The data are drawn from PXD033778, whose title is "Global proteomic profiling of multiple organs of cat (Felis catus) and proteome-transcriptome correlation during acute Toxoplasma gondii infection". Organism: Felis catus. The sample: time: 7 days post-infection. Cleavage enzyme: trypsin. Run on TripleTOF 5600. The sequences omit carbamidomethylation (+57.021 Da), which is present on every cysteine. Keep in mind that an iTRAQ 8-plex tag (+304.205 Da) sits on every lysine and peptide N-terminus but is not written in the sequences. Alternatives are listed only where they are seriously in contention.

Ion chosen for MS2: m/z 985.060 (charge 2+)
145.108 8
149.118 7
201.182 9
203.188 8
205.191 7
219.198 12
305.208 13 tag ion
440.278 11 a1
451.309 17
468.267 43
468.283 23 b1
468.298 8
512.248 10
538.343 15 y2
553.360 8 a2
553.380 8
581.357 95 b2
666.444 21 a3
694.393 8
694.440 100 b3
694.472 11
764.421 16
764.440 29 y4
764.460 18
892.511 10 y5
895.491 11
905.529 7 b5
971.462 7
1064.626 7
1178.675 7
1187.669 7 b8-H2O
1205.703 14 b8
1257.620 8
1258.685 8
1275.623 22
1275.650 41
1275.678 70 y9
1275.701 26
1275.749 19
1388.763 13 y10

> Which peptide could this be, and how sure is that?
- YLIPNATQPESK	secure, 99%

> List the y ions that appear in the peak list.
y2, y4, y5, y9 and y10.